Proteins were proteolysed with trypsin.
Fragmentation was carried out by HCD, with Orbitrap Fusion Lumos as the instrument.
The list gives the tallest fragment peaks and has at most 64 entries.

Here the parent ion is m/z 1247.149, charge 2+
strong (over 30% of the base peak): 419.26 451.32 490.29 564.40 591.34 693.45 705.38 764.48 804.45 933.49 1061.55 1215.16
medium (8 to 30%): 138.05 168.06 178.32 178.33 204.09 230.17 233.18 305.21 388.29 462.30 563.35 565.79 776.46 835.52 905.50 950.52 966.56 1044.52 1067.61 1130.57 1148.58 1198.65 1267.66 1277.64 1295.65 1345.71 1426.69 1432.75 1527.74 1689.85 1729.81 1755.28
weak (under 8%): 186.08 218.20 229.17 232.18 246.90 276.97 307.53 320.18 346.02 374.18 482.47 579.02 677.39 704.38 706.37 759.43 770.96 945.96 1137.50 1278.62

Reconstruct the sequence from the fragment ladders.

Precursor: m/z 1247.149; charge: 2+; neutral mass: 2492.283 Da.

Stepping through the y ions from the C-terminus, beginning from water plus a proton (19.018):
y1 451.32: +432.30 = K(+304.21)
y2 564.40: +113.08 = L/I
y3 693.45: +129.05 = E
y4 764.48: +71.03 = A
y5 835.52: +71.04 = A
y6 966.56: +131.04 = M
y7 1067.61: +101.05 = T
y8 1198.65: +131.04 = M
y9 1345.71: +147.06 = F
y10 1432.75: +87.04 = S
y12 1689.85: +257.10 = a gap that fits A + W, or C(+57.02) + P, or E + Q (order open)
From the end of the y ladder to the whole peptide (MH+): 803.44 = a gap of unknown composition

b ladder, read from the N-terminal end, beginning with a proton (1.007):
b1 419.26: +418.25 = N with the terminal +304.21
b2 490.29: +71.03 = A
b3 591.34: +101.05 = T
b4 705.38: +114.04 = N
b5 804.45: +99.07 = V
b6 933.49: +129.04 = E
b7 1061.55: +128.06 = Q
b8 1148.58: +87.03 = S
b9 1295.65: +147.07 = F
b10 1426.69: +131.04 = M
b11 1527.74: +101.05 = T
b13 1729.81: +202.07 = a gap that fits A + M, or D + S (order open)

The matched sequence, [+304.2071]-NATNVEQSFMTMAAEIK[+304.2071], has a theoretical mass of 2492.290 Da. The masses do not tell L from I, so that choice is not read from the ladders.

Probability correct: 99%
Peaks accounted for:
* 451.32 = y1
* 564.40 = y2
* 693.45 = y3
* 764.48 = y4
* 835.52 = y5
* 966.56 = y6
* 1067.61 = y7
* 1198.65 = y8
* 1345.71 = y9
* 1432.75 = y10
* 1689.85 = y12
* 419.26 = b1
* 490.29 = b2
* 591.34 = b3
* 705.38 = b4
* 804.45 = b5
* 933.49 = b6
* 1061.55 = b7
* 1148.58 = b8
* 1295.65 = b9
* 1426.69 = b10
* 1527.74 = b11
* 1729.81 = b13
* 1044.52 = b7-17
* 1130.57 = b8-18
* 1277.64 = b9-18
* 1278.62 = b9-17
* 462.30 = a2
* 563.35 = a3
* 677.39 = a4
* 776.46 = a5
* 905.50 = a6
* 1267.66 = a9
* 305.21 = intact tag